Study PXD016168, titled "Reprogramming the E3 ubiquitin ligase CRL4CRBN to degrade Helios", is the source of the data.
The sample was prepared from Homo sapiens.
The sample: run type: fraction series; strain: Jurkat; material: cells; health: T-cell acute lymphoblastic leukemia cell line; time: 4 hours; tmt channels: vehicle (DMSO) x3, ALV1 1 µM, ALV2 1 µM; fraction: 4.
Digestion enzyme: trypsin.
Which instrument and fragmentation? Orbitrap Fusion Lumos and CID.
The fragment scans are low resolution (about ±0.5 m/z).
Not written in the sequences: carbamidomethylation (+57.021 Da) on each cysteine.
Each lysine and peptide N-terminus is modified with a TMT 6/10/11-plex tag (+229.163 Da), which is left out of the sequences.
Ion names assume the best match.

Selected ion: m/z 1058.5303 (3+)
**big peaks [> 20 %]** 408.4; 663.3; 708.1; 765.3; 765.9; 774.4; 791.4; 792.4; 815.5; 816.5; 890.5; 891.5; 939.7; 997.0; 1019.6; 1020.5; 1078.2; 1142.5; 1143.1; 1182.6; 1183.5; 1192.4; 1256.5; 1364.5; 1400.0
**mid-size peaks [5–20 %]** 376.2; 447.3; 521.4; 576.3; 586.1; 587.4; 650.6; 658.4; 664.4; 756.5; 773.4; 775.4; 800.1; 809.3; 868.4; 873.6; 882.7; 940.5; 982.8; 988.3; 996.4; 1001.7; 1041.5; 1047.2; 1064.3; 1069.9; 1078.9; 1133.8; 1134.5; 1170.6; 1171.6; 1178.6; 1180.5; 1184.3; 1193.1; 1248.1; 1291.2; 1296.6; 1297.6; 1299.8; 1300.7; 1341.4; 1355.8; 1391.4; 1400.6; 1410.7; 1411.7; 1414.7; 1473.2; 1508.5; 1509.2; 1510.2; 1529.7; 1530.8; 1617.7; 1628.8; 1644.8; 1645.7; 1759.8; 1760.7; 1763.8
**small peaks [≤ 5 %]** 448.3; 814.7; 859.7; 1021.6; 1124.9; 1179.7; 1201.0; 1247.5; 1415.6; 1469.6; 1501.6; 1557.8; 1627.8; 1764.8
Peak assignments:
376.2 y1
447.3 y2
576.3 y3
663.3 y4
791.4 y5
890.5 y6
1019.6 y7
1182.6 y8
1296.6 y9
1410.7 y10
1557.8 y11
1644.8 y12
1759.8 y13
587.4 b1
815.5 b3
408.4 b3^2+
521.4 b5^2+
1170.6 b6
586.1 b6^2+
650.6 b7^2+
1414.7 b8
708.1 b8^2+
1529.7 b9
765.3 b9^2+
809.3 b10^2+
1763.8 b11
882.7 b11^2+
939.7 b12^2+
996.4 b13^2+
1078.2 b14^2+
1142.5 b15^2+
1192.4 b16^2+
1256.5 b17^2+
1364.5 b19^2+
1400.0 b20^2+
773.4 y5-18
774.4 y5-17
1627.8 y12-17
873.6 b11-18^2+
1183.5 b16-17^2+ or b16-18^2+
1299.8 b18^2+ or b7
448.3 y2 13C
664.4 y4 13C
775.4 y5-17 13C
792.4 y5 13C
816.5 b3 13C
891.5 y6 13C
1020.5 y7 13C
1297.6 y9 13C
1411.7 y10 13C
1415.6 b8 13C
1530.8 b9 13C
1645.7 y12 13C
1760.7 y13 13C
1764.8 b11 13C
Candidates, best first:
#1 KLDPEEEDDSFNNYEVQSEAK [99%]
Mods: only the fixed ones; Elemental formula: C129[13C]12H216N29[15N]3O50; Precursor mass error: +1.1 ppm; Intensity explained: 73%; Bond coverage: 18 of 20; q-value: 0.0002; Organism: Homo sapiens